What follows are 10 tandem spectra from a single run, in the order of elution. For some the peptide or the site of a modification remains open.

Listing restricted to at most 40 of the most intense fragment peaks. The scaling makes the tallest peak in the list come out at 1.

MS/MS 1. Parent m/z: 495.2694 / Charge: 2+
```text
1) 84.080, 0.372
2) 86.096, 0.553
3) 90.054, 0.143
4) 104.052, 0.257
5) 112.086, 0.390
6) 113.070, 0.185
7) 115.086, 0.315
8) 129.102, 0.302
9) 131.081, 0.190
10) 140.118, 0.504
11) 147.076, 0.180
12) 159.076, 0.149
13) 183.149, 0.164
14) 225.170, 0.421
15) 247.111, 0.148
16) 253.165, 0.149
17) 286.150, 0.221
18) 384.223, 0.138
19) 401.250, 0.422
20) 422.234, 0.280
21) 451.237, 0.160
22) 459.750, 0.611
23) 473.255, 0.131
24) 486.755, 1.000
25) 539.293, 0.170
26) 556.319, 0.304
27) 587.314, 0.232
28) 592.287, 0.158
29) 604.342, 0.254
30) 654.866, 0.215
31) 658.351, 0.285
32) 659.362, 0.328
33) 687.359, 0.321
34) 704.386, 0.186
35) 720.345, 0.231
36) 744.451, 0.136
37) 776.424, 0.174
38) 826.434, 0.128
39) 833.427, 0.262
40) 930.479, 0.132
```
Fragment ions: y1 90.054 | y2 147.076 | y6 592.287 | y7 720.345 | y8 833.427 | b5 556.319 | b6 687.359 | b7++ 422.234 | y3-NH3 286.150 | b2-NH3 253.165 | b5-NH3 539.293 | b7-NH3 826.434 | a6 659.362 | precursor-NH3++ 486.755 | immonium L/I 86.096 | immonium M 104.052 | immonium R-NH3 112.086
Putative IDs: {"RLQTGMRGA": "almost certain"}
Residues whose order the peaks leave open: T4-G5

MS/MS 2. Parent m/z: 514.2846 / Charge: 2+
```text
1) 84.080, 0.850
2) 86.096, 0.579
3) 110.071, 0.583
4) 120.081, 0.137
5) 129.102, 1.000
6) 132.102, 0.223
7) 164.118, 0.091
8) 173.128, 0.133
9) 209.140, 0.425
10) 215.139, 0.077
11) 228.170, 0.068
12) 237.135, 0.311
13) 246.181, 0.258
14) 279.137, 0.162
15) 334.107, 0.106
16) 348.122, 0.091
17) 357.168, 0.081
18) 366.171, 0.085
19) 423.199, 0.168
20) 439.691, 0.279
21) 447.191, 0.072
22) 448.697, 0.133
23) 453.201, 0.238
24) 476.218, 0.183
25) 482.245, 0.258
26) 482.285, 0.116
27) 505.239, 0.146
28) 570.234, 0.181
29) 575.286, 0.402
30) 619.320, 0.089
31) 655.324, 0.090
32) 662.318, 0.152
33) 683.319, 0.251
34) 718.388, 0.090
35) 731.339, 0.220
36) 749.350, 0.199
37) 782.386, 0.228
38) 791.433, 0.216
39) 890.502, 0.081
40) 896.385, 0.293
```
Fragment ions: y2 246.181 | y7 791.433 | y8 890.502 | b2 237.135 | b4 423.199 | b5 570.234 | b6 683.319 | b7 782.386 | y2-H2O 228.170 | b6-CH4SO 619.320 | b7-CH4SO 718.388 | a2 209.140 | a6 655.324 | precursor-CH4SO++ 482.285 | internal-ADM[Oxidation] 334.107 | internal-ADM[Oxidation]L 447.191 | immonium K-NH3 84.080 | immonium L/I 86.096 | immonium H 110.071
Putative IDs: {"HVADM[Oxidation]LVKV": "almost certain"}
Protein: Caspase-2 (CASP2, P42575); Residues whose order the peaks leave open: A3-D4, K8-V9

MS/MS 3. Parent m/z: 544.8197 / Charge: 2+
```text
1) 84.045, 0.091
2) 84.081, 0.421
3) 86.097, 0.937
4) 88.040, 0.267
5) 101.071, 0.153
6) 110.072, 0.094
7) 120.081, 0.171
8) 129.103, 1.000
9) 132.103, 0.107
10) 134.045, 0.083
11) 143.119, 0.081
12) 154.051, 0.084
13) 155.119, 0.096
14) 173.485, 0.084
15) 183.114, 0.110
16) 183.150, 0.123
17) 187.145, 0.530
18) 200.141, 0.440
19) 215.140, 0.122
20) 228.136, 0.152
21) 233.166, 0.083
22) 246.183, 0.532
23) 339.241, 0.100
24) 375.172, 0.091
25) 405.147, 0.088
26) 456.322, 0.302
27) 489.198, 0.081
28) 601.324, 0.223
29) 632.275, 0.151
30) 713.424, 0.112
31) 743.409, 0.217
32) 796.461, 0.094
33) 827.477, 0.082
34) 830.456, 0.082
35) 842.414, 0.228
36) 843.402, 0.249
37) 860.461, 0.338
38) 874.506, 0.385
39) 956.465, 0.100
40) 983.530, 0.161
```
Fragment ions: y1 132.103 | y7 874.506 | b2 215.140 | b5 601.324 | a2 187.145 | immonium E-H2O 84.045 | immonium K-NH3 84.081 | immonium L/I 86.097
Putative IDs: {"TLEEKLRSL": "less likely", "TLEERISKL": "less likely", "TIEDLRTKI": "less likely"}
More than one peptide fits the precursor and some of the fragments.
Further peaks fit a co-eluting peptide: NLM[Oxidation]EQPIKV, 2+, precursor 544.30. Ions: b2 228.136 | y2 246.183 | b3 375.172 | y4 456.322 | b5 632.275 | y6 713.424 | y7 860.461

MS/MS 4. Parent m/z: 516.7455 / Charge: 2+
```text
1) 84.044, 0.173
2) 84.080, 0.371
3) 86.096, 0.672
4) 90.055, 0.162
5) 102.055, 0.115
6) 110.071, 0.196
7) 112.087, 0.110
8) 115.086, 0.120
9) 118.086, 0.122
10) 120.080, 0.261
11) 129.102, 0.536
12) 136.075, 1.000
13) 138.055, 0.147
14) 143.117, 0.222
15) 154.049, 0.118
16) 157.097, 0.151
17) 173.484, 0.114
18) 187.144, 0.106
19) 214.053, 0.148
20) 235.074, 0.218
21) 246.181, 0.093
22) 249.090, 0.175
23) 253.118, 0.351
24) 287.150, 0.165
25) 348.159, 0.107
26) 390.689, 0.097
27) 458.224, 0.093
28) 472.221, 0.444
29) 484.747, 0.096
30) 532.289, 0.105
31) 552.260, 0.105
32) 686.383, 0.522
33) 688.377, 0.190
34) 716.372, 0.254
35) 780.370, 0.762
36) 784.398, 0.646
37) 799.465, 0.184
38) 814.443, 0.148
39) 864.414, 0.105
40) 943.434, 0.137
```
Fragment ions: y1 90.055 | y2 253.118 | y6 784.398 | b2 249.090 | b4 552.260 | b6 780.370 | b6++ 390.689 | b7 943.434 | b7++ 472.221 | b6-CH4SO 716.372 | precursor-CH4SO++ 484.747 | internal-FRVE 532.289 | immonium E-H2O 84.044 | immonium E 102.055 | immonium R-NH3 112.087 | immonium F 120.080 | immonium Y 136.075
Putative IDs: {"TM[Oxidation]FRVEYA": "almost certain"}
Protein: Histone acetyltransferase type B catalytic subunit (HAT1, O14929); Residues whose order the peaks leave open: T1-M2, F3-R4, V5-E6

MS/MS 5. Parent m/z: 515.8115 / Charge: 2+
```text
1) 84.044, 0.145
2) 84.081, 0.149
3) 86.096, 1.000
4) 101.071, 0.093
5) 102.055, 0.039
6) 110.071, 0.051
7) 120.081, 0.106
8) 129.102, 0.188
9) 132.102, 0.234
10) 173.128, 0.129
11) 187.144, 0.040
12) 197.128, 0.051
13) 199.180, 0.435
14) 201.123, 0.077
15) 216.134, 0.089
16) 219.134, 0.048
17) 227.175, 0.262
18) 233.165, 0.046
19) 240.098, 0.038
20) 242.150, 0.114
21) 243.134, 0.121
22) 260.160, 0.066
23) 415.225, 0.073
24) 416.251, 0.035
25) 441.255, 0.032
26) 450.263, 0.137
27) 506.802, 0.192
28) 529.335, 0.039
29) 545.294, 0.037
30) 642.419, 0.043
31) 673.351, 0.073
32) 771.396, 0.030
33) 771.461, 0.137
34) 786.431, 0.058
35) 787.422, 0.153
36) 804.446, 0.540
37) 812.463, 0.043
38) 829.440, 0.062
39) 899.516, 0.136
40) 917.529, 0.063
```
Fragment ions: y1 132.102 | y2 260.160 | y7 804.446 | y8 917.529 | b2 227.175 | b5 529.335 | b6 642.419 | b7 771.461 | b8 899.516 | b8++ 450.263 | y2-H2O 242.150 | y2-NH3 243.134 | y7-H2O 786.431 | y7-NH3 787.422 | b8-H2O++ 441.255 | a2 199.180 | precursor-H2O++ 506.802 | internal-LS-CO 173.128 | internal-LS 201.123 | internal-SK 216.134 | internal-LSKS 416.251 | immonium E-H2O 84.044 | immonium K-NH3 84.081 | immonium L/I 86.096 | immonium Q 101.071 | immonium E 102.055
Putative IDs: {"LLSKSIEQL": "almost certain"}
Protein: Histone deacetylase 9 (HDAC9, Q9UKV0); Residues whose order the peaks leave open: S3-S5

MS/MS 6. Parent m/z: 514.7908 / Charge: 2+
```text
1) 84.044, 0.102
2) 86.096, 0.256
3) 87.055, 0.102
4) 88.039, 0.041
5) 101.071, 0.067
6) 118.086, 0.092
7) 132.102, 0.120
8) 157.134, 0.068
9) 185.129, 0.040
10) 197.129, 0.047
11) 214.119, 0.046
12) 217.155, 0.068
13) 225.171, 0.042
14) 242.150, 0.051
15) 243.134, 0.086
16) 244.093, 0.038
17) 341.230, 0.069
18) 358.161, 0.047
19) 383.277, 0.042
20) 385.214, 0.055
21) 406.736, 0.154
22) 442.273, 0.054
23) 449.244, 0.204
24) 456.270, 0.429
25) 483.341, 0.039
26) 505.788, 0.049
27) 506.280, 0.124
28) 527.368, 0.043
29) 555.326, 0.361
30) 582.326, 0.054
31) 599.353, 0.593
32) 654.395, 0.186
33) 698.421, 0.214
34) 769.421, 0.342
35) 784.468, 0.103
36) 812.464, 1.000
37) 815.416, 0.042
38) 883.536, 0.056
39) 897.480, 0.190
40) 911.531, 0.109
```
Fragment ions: y1 132.102 | b2 185.129 | b3 341.230 | b5 555.326 | b6 654.395 | b7 769.421 | b7++ 385.214 | b8 897.480 | b8++ 449.244 | y2-H2O 242.150 | y2-NH3 243.134 | y3-NH3 358.161 | a2 157.134 | precursor-H2O++ 505.788 | precursor-NH3++ 506.280 | immonium Q-NH3 84.044 | immonium L/I 86.096 | immonium D 88.039 | immonium Q 101.071
Putative IDs: {"ALRVDVDQL": "almost certain"}
Protein: Centromere protein X (CENPX, A8MT69); Residues whose order the peaks leave open: A1-L2, V4-D5
Further peaks fit a co-eluting peptide: RILTDVNVV, 2+, precursor 514.81. Ions: y1 118.086 | y2 217.155 | b3 383.277 | b5 599.353 | b6 698.421 | b7 812.464 | b8 911.531

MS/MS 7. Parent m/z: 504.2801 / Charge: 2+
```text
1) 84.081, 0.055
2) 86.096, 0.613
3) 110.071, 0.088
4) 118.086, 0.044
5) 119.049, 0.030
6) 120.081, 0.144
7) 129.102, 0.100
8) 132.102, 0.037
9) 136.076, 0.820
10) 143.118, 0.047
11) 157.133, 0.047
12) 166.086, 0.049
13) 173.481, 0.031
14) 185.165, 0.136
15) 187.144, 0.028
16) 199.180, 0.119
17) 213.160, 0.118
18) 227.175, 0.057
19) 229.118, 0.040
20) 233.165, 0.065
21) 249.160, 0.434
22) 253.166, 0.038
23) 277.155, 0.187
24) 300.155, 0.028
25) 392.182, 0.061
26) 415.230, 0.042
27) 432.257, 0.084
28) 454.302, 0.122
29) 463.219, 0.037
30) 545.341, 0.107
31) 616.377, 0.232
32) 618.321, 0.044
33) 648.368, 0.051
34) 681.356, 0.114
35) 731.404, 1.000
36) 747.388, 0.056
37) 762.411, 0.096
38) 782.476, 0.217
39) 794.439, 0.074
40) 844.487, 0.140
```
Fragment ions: y1 132.102 | y4 432.257 | y5 545.341 | y6 616.377 | y7 731.404 | y8 844.487 | b2 277.155 | b3 392.182 | b4 463.219 | y4-NH3 415.230 | a2 249.160 | internal-LD 229.118 | internal-LDA 300.155 | immonium L/I 86.096 | immonium Y 136.076
Putative IDs: {"YLDAIRSGL": "almost certain"}
Protein: E3 ubiquitin-protein ligase makorin-2 (MKRN2, Q9H000); Residues whose order the peaks leave open: R6-G8

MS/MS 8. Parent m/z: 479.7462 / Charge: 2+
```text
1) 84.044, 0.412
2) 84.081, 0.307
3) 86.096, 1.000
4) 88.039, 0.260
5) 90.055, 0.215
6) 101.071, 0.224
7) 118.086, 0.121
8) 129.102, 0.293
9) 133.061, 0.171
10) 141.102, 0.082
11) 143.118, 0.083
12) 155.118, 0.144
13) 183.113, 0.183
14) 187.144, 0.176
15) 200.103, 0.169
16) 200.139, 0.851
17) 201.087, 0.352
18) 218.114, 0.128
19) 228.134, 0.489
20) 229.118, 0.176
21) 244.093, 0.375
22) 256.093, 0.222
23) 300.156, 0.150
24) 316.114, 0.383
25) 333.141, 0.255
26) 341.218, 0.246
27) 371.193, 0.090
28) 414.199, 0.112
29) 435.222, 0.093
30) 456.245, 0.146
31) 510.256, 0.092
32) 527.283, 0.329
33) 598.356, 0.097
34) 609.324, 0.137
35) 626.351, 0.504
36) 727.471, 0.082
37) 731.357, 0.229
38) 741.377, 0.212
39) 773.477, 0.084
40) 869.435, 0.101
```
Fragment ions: y1 90.055 | y2 218.114 | y3 333.141 | y7 731.357 | b2 228.134 | b3 341.218 | b4 456.245 | b5 527.283 | b6 626.351 | b7 741.377 | b8 869.435 | y2-H2O 200.103 | y2-NH3 201.087 | y3-NH3 316.114 | y4-H2O 414.199 | b5-NH3 510.256 | b6-NH3 609.324 | a2 200.139 | a6 598.356 | internal-LD 229.118 | internal-DQ 244.093 | internal-LDA 300.156 | immonium Q-NH3 84.044 | immonium L/I 86.096 | immonium D 88.039 | immonium Q 101.071
Putative IDs: {"NLLDAVDQA": "almost certain"}
Protein: Protein-tyrosine kinase 2-beta (PTK2B, Q14289); Residues whose order the peaks leave open: N1-L2

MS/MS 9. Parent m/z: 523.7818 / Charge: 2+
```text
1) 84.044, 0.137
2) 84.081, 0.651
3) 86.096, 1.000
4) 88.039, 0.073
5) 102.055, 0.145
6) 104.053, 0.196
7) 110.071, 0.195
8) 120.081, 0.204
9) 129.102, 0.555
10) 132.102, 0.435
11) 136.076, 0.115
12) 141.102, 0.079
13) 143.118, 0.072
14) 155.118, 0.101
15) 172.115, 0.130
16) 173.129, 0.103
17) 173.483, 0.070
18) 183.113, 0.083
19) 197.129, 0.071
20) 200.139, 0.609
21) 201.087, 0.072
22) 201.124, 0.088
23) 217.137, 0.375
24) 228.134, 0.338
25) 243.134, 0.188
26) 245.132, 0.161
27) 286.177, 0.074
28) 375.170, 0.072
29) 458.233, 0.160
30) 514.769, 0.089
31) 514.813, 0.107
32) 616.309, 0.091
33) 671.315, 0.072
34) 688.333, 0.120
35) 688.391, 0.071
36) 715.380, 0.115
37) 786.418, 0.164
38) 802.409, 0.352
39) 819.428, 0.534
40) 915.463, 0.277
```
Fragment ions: y1 132.102 | y6 688.391 | y7 819.428 | b2 228.134 | b6 715.380 | b7 786.418 | b8 915.463 | b8++ 458.233 | y2-H2O 243.134 | a2 200.139 | internal-AE 201.087 | internal-IM-CO 217.137 | internal-IM 245.132 | internal-MKD 375.170 | immonium E-H2O 84.044 | immonium K-NH3 84.081 | immonium L/I 86.096 | immonium D 88.039 | immonium E 102.055 | immonium M 104.053
Putative IDs: {"NIMKDIAEL": "almost certain"}
Protein: Zinc finger protein 318 (ZNF318, Q5VUA4); Residues whose order the peaks leave open: N1-I2, K4-I6

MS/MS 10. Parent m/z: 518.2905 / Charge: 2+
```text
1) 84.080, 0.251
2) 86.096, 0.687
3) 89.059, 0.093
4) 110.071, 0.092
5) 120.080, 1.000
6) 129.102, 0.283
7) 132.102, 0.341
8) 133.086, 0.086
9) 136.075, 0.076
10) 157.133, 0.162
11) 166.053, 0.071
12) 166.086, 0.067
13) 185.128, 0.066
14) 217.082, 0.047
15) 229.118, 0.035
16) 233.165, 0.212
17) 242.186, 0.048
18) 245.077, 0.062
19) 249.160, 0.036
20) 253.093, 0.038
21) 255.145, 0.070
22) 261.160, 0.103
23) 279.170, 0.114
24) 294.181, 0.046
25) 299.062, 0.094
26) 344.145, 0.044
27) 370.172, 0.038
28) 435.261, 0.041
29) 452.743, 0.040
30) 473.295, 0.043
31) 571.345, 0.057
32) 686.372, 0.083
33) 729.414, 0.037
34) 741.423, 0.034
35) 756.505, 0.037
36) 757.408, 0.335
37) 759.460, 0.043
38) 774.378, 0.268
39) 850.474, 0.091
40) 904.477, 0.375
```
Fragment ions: y1 132.102 | y2 279.170 | b2 242.186 | b5 571.345 | b6 686.372 | b7 757.408 | b8 904.477 | b8++ 452.743 | y2-H2O 261.160 | a7 729.414 | internal-SE 217.082 | internal-LD 229.118 | immonium K-NH3 84.080 | immonium L/I 86.096 | immonium F 120.080
Putative IDs: {"KISELDAFL": "almost certain"}
Protein: Proteasome activator complex subunit 1 (PSME1, Q06323); Residues whose order the peaks leave open: K1-I2, S3-L5

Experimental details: The biological material was derived from Homo sapiens. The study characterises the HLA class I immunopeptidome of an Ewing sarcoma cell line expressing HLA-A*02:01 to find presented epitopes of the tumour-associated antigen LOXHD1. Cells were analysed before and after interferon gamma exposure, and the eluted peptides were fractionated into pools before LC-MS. Conditions of this sample: run type: fraction series; strain: SK-N-MC expressing HLA-A*02:01; material: cells; health: Ewing sarcoma; treatment: interferon gamma; dose: 100 IU/mL; time: 24 h; extract: HLA class I peptides (bb7.2 immunoprecipitation); fraction: 10. Proteolytic digestion was not part of the sample preparation. Fragmentation by HCD; spectra measured on Orbitrap Fusion.